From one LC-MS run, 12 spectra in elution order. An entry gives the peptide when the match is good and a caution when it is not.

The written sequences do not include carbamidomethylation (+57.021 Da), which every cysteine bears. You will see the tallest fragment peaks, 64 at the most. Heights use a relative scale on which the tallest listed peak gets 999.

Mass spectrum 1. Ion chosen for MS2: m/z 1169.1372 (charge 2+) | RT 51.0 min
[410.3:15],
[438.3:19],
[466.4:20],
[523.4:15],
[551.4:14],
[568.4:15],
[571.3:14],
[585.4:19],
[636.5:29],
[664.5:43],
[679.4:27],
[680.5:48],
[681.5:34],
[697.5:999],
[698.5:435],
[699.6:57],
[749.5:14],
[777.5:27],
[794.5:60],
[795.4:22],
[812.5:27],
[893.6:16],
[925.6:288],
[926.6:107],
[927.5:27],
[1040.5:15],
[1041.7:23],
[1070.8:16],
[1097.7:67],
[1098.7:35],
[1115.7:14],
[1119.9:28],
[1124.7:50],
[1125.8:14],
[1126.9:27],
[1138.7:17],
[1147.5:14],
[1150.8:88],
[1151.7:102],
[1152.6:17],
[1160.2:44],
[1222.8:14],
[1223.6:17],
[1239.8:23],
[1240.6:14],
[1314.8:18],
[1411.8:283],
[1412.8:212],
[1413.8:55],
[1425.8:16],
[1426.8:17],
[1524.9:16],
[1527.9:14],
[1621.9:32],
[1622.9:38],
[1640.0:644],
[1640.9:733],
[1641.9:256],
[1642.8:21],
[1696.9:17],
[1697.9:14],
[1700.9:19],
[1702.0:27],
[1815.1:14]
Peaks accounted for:
| m/z | ion |
|---|---|
| 697.5 | y7 |
| 812.5 | y8 |
| 925.6 | y9 |
| 1239.8 | y12 |
| 636.5 | b6 |
| 1097.7 | b11 |
| 1411.8 | b14 |
| 1640.0 | b16 |
| 1696.9 | b17 |
| 679.4 | y7-H2O |
| 680.5 | y7-NH3 |
| 794.5 | y8-H2O |
| 893.6 | b9-H2O |
| 1621.9 | b16-H2O |
| 1622.9 | b16-NH3 |
| 698.5 | y7 iso1 |
| 926.6 | y9 iso1 |
| 1098.7 | b11 iso1 |
| 1240.6 | y12 iso1 |
| 1412.8 | b14 iso1 |
| 1640.9 | b16 iso1 |
| 1697.9 | b17 iso1 |
Putative peptide: GRPVLISSTGEQADLDGPVLVGR selected as M+1, probable

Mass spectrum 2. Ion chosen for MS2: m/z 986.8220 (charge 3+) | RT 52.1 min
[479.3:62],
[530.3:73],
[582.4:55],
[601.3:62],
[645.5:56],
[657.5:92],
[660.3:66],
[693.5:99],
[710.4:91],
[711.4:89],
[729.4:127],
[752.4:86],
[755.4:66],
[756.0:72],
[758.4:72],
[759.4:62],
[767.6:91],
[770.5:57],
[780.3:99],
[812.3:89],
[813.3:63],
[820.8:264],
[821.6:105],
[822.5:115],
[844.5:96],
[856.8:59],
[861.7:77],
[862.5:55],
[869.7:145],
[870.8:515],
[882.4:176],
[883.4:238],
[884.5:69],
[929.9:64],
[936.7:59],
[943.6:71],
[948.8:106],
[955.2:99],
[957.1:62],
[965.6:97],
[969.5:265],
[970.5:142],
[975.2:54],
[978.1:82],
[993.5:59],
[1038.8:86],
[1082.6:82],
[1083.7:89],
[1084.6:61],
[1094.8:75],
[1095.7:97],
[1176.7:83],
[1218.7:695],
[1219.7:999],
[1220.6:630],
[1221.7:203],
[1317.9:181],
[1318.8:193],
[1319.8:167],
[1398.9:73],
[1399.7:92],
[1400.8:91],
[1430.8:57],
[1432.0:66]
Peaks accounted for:
| m/z | ion |
|---|---|
| 693.5 | y6 |
| 822.5 | y7 |
| 1218.7 | y11 |
| 1317.9 | y12 |
| 1430.8 | y13 |
| 780.3 | y14^2 |
| 1095.7 | y20^2 |
| 582.4 | b4 |
| 710.4 | b5 |
| 882.4 | b7 |
| 1082.6 | b9 |
| 820.8 | b14^2 |
Putative peptide: DRYFQGDVTSNDKIVPEGIEGQVAYR selected as M+2, possible or DRYFQGDVTSN[Deamidated]DKIVPEGIEGQVAYR selected as M+1, unlikely
Deamidation and a 13C precursor both add about 1 Da.

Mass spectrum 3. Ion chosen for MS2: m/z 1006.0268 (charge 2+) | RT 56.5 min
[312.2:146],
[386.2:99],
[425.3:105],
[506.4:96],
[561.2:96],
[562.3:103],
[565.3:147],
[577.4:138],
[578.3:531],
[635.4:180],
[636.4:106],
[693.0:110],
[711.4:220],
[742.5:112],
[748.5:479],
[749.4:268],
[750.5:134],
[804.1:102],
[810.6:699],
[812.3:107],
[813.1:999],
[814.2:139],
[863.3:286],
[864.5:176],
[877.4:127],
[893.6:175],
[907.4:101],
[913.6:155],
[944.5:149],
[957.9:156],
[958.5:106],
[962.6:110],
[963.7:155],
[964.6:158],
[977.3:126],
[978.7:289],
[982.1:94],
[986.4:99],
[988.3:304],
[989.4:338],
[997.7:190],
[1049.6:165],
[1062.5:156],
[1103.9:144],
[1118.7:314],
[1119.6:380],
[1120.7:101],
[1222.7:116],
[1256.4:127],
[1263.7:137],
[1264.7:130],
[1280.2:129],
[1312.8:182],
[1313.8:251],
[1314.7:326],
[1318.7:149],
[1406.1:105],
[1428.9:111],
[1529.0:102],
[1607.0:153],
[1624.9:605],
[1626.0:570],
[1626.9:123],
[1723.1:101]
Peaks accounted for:
| m/z | ion |
|---|---|
| 635.4 | y7 |
| 748.5 | y8 |
| 962.6 | y10 |
| 1118.7 | y12 |
| 1312.8 | y14 |
| 1723.1 | y18 |
| 1119.6 | a12 |
| 749.4 | y8 iso1 |
Putative peptide: VSTVPVDGHGVVDLAGFAGGR selected as M+1, probable

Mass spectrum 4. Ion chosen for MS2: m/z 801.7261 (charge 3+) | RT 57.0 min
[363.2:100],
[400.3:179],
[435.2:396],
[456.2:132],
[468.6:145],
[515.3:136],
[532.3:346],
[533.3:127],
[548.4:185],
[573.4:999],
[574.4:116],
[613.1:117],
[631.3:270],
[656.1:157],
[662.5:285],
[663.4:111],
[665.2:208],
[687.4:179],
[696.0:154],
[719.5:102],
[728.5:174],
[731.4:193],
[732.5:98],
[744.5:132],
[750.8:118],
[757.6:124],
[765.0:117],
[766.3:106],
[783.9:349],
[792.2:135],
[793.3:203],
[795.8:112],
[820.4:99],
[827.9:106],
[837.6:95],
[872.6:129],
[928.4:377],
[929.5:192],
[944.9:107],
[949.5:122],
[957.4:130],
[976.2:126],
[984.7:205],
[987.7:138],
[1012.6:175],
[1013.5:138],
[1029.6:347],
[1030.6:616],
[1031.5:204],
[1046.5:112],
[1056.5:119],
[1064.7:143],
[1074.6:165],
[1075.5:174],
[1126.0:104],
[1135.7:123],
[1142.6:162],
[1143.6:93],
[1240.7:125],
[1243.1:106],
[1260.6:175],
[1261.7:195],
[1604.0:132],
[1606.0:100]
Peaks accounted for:
| m/z | ion |
|---|---|
| 435.2 | y3 |
| 548.4 | y4 |
| 662.5 | y5 |
| 400.3 | y6^2 |
| 928.4 | y7 |
| 1029.6 | y8 |
| 515.3 | y8^2 |
| 1142.6 | y9 |
| 665.2 | y10^2 |
| 1074.6 | b10 |
| 1260.6 | b11 |
| 687.4 | b12^2 |
| 984.7 | b17^2 |
| 957.4 | b9-H2O |
| 1056.5 | b10-H2O |
| 663.4 | y5 iso1 |
| 929.5 | y7 iso1 |
| 1143.6 | y9 iso1 |
Putative peptide: EIGGRDEMSVWLTEHNLPYR selected as M+1, likely or EIGGRDEMSVWLTEHN[Deamidated]LPYR, unlikely
Deamidation and a 13C precursor both add about 1 Da.

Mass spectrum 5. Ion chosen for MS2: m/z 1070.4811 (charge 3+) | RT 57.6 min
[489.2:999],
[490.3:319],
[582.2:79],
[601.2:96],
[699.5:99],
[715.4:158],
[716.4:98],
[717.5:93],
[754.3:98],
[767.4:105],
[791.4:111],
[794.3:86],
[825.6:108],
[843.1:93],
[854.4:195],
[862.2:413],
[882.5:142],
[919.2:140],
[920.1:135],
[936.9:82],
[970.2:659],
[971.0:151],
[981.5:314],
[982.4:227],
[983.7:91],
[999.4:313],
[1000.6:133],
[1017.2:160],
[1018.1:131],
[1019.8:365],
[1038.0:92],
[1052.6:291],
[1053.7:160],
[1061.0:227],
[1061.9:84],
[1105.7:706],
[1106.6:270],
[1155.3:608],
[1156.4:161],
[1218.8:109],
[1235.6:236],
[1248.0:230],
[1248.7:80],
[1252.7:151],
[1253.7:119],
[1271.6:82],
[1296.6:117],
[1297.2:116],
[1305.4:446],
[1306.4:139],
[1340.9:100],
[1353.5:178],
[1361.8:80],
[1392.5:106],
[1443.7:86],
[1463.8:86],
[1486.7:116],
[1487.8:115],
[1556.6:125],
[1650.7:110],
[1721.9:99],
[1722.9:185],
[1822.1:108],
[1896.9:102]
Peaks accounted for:
| m/z | ion |
|---|---|
| 489.2 | y4 |
| 767.4 | y6 |
| 854.4 | y7 |
| 1722.9 | y15 |
| 862.2 | y15^2 |
| 970.2 | y17^2 |
| 1019.8 | y18^2 |
| 1105.7 | y20^2 |
| 1155.3 | y21^2 |
| 1248.0 | y23^2 |
| 1305.4 | y24^2 |
| 1340.9 | y25^2 |
| 715.4 | b6 |
| 999.4 | b9 |
| 1486.7 | b14 |
| 843.1 | b16^2 |
| 1061.0 | y19-H2O^2 |
| 1463.8 | y27-H2O^2 |
| 582.2 | b5-H2O |
| 754.3 | b7-H2O |
| 882.5 | b8-H2O |
| 981.5 | b9-H2O |
| 1252.7 | b12-H2O |
| 983.7 | b19-H2O^2 |
| 490.3 | y4 iso1 |
| 1000.6 | b9 iso1 |
| 1253.7 | b12-H2O iso1 |
| 1487.8 | b14 iso1 |
Putative peptide: YTYTADGQVATVTDPTGEIAHYSYDPCGR selected as M+1, confident

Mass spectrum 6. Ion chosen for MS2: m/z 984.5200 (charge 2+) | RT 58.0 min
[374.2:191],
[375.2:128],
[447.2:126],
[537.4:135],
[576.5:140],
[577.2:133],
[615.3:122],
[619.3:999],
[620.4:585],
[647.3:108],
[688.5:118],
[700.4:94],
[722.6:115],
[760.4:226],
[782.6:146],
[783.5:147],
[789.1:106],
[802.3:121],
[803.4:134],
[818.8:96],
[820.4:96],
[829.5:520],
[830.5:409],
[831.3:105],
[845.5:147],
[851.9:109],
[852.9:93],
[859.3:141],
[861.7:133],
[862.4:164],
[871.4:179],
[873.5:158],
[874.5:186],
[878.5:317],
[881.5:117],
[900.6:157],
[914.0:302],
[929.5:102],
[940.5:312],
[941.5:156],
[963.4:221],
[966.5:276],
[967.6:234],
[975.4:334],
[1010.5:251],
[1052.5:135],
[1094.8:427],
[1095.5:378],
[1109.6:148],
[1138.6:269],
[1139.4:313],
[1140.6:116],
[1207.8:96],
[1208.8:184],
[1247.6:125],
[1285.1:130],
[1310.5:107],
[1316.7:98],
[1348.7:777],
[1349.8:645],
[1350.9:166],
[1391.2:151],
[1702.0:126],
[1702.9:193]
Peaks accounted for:
| m/z | ion |
|---|---|
| 375.2 | y3 |
| 619.3 | y5 |
| 829.5 | y7 |
| 1094.8 | y9 |
| 1207.8 | y10 |
| 647.3 | b6 |
| 760.4 | b7 |
| 873.5 | b8 |
| 1010.5 | b9 |
| 1138.6 | b10 |
| 1348.7 | b12 |
| 861.7 | b15^2 |
| 940.5 | y8-NH3 |
| 845.5 | a8 |
| 975.4 | p-H2O^2 |
| 941.5 | y8-NH3 iso1 |
| 1349.8 | b12 iso1 |
Putative peptide: APEGYELIHQPIPFEVK selected as M+1, probable or APEGYELIHQ[Deamidated]PIPFEVK, unlikely
Deamidation and a 13C precursor both add about 1 Da.

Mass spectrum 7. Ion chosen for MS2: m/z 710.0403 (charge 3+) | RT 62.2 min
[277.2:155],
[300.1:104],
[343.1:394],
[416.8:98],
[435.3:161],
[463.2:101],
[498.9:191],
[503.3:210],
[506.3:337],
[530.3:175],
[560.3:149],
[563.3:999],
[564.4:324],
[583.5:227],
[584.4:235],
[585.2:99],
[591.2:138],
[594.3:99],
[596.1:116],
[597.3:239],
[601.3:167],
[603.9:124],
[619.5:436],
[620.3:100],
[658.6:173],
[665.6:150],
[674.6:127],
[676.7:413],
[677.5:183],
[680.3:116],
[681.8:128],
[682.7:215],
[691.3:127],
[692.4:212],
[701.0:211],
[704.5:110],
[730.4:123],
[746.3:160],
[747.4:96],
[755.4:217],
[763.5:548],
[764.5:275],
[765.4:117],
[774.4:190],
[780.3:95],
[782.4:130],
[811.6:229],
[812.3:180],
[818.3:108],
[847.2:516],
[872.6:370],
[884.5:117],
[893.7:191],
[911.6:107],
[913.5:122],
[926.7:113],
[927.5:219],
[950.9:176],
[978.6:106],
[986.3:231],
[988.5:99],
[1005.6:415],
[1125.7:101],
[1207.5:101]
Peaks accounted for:
| m/z | ion |
|---|---|
| 435.3 | y3 |
| 563.3 | y4 |
| 676.7 | y5 |
| 763.5 | y6 |
| 926.7 | y7 |
| 755.4 | y12^2 |
| 811.6 | y13^2 |
| 986.3 | y15^2 |
| 343.1 | b3 |
| 506.3 | b4 |
| 619.5 | b5 |
| 847.2 | b14^2 |
| 730.4 | b6-NH3 |
| 601.3 | b10^2 or b5-H2O |
| 564.4 | y4 iso1 |
| 620.3 | b5 iso1 |
| 677.5 | y5 iso1 |
| 764.5 | y6 iso1 |
Putative peptide: GVWYIKPNENYSIQFLR selected as M+1, likely or GVWYIKPN[Deamidated]ENYSIQFLR, unlikely
Deamidation and a 13C precursor both add about 1 Da.

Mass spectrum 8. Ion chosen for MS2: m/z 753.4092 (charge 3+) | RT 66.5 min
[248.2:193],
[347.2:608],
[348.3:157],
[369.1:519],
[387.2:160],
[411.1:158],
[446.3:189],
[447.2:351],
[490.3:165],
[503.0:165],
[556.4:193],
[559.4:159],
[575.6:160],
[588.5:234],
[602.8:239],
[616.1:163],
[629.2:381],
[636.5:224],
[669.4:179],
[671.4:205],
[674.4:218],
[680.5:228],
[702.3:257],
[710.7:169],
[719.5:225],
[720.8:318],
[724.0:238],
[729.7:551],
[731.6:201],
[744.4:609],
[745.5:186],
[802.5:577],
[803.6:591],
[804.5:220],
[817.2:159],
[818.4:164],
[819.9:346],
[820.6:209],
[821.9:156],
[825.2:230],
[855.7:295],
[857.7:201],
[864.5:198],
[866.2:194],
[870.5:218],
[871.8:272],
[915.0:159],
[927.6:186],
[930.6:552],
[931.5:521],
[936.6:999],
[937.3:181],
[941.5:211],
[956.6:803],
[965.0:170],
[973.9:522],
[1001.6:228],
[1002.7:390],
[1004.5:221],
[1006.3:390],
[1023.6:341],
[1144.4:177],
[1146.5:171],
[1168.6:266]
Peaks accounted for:
| m/z | ion |
|---|---|
| 248.2 | y2 |
| 347.2 | y3 |
| 446.3 | y4 |
| 559.4 | y5 |
| 674.4 | y6 |
| 802.5 | y8 |
| 1002.7 | y10 |
| 936.6 | y19^2 |
| 387.2 | b4 |
| 629.2 | b13^2 |
| 956.6 | b20^2 |
| 1006.3 | b21^2 |
| 369.1 | b4-H2O |
Putative peptide: EVGTPSVSEASVLAQ[Deamidated]GADLVVTK, likely or EVGTPSVSEASVLAQGADLVVTK selected as M+1, unlikely
Deamidation and a 13C precursor both add about 1 Da.

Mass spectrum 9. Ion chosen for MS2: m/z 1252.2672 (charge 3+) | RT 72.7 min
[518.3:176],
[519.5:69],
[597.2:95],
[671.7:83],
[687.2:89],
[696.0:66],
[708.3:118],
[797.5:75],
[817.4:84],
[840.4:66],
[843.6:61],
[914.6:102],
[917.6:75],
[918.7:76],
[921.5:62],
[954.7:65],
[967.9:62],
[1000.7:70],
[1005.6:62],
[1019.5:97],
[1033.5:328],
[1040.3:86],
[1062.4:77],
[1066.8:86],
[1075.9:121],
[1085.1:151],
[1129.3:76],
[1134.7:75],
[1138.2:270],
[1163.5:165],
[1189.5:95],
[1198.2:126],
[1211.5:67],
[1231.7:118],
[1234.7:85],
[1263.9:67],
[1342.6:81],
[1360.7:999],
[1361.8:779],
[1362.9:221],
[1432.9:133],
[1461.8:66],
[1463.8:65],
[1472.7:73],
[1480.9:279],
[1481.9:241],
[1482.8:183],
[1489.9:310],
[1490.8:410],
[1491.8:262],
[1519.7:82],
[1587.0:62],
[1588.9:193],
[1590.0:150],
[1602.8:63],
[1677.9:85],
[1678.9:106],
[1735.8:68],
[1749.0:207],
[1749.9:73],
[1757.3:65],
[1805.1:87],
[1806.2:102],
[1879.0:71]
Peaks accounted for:
| m/z | ion |
|---|---|
| 518.3 | y4 |
| 817.4 | y7 |
| 1033.5 | y9 |
| 1263.9 | y11 |
| 1360.7 | y12 |
| 1489.9 | y13 |
| 1588.9 | y14 |
| 1735.8 | y15 |
| 1211.5 | y22^2 |
| 917.6 | b8 |
| 1480.9 | b13 |
| 1805.1 | b17 |
| 1342.6 | y12-H2O |
| 1472.7 | y13-NH3 |
| 1361.8 | y12 iso1 |
| 1481.9 | b13 iso1 |
| 1590.0 | y14 iso1 |
| 1806.2 | b17 iso1 |
Putative peptide: LIDYGFHAPTMSFPVAGTLM[Oxidation]VEPTESEDLAEVDR selected as M+1, likely or LIDYGFHAPTM[Oxidation]SFPVAGTLMVEPTESEDLAEVDR selected as M+1, unlikely
These differ only in where the modification sits.

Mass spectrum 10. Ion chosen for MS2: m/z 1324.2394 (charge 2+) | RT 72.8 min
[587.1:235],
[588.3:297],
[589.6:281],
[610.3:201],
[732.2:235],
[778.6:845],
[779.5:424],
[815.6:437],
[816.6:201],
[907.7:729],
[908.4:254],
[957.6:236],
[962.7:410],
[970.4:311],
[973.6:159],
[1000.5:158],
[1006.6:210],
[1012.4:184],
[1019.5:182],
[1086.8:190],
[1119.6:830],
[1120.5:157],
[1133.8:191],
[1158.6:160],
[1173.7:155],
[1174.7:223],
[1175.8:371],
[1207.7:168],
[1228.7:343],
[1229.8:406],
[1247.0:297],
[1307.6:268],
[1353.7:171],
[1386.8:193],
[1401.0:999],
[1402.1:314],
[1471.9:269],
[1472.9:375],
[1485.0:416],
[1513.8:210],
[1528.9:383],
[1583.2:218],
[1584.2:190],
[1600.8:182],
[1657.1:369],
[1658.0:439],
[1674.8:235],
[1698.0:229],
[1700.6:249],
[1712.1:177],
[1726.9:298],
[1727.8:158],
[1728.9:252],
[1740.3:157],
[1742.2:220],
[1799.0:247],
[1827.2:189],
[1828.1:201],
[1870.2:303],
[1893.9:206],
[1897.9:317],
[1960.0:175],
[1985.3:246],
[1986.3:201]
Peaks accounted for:
| m/z | ion |
|---|---|
| 610.3 | y6 |
| 778.6 | y8 |
| 907.7 | y9 |
| 1006.6 | y10 |
| 1119.6 | y11 |
| 1401.0 | y14 |
| 1471.9 | y15 |
| 1657.1 | y17 |
| 1827.2 | y19 |
| 1897.9 | y20 |
| 1985.3 | y21 |
| 1175.8 | b13 |
| 1247.0 | b14 |
| 1740.3 | b19 |
| 1158.6 | b13-NH3 |
| 1228.7 | b14-H2O |
| 1229.8 | b14-NH3 |
| 962.7 | a11 |
| 1712.1 | a19 |
| 779.5 | y8 iso1 |
| 1120.5 | y11 iso1 |
| 1402.1 | y14 iso1 |
| 1658.0 | y17 iso1 |
| 1828.1 | y19 iso1 |
| 1986.3 | y21 iso1 |
Putative peptide: TFSGLGVSAGIGQAPALLVEPAPGLPAR selected as M+1, probable

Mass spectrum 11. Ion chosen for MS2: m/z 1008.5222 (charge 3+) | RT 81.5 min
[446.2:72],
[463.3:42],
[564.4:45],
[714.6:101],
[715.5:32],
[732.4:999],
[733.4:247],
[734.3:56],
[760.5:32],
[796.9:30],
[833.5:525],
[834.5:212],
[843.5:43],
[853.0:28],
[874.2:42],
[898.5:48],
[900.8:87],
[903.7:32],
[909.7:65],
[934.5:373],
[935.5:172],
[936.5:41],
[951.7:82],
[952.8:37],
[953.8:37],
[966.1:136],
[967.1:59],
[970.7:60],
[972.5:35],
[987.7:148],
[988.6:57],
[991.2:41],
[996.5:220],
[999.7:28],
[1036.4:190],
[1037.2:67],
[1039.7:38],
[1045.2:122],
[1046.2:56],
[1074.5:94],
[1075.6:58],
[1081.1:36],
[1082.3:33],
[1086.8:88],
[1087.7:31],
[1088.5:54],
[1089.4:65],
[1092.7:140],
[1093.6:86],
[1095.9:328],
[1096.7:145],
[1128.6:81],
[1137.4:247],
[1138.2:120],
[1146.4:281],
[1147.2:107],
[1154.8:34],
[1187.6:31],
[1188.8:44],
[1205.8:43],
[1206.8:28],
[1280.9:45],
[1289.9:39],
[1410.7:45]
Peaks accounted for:
| m/z | ion |
|---|---|
| 463.3 | y5 |
| 564.4 | y6 |
| 732.4 | y8 |
| 833.5 | y9 |
| 934.5 | y10 |
| 1092.7 | y12 |
| 1205.8 | y13 |
| 874.2 | b16^2 |
| 909.7 | b17^2 |
| 966.1 | b18^2 |
| 1045.2 | b20^2 |
| 1095.9 | b21^2 |
| 1146.4 | b22^2 |
| 1280.9 | b25^2 |
| 987.7 | y11-H2O |
| 1074.5 | y12-H2O |
| 1187.6 | y13-H2O |
| 900.8 | b17-H2O^2 |
| 1086.8 | b21-H2O^2 |
| 1137.4 | y23^2 or b22-H2O^2 |
| 733.4 | y8 iso1 |
| 834.5 | y9 iso1 |
| 935.5 | y10 iso1 |
| 1093.6 | y12 iso1 |
| 1206.8 | y13 iso1 |
Putative peptide: GFGPDEFDRVAELIVTALSATTPATTASGK selected as M+1, probable

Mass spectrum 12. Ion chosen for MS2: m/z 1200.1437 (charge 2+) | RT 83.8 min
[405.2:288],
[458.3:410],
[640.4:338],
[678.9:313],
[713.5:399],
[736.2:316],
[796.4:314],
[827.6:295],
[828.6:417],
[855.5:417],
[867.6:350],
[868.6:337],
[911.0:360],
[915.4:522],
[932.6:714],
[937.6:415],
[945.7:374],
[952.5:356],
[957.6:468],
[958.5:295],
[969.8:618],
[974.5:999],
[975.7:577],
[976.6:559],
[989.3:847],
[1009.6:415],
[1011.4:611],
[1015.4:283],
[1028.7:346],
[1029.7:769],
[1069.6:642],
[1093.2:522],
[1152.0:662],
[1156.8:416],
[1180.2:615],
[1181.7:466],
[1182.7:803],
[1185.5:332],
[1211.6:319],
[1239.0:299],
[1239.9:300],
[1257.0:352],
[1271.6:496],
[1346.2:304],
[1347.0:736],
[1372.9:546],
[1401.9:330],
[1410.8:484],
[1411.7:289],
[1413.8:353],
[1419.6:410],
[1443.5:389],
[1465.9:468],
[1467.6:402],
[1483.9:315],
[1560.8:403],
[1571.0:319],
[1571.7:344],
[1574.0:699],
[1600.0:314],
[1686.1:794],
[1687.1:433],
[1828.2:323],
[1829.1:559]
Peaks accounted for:
| m/z | ion |
|---|---|
| 827.6 | y8 |
| 1069.6 | y10 |
| 1483.9 | y14 |
| 1686.1 | y16 |
| 1828.2 | y18 |
| 458.3 | b5 |
| 713.5 | b8 |
| 915.4 | b10 |
| 1028.7 | b11 |
| 1571.7 | b16 |
| 405.2 | y8-H2O^2 |
| 1239.0 | y12-NH3 |
| 1687.1 | y16 iso1 |
Putative peptide: VGDDAIAASDIDSVLEGVLLNLAK selected as M+1, possible or VGDDAIAASDIDSVLEGVLLN[Deamidated]LAK, unlikely
Deamidation and a 13C precursor both add about 1 Da.

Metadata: In terms of species, the sample is from Cutibacterium granulosum DSM 20700. The peptides come from proteins digested with trypsin. Acquired on Orbitrap Fusion Lumos with CID. The fragment scans are low resolution (about ±0.5 m/z).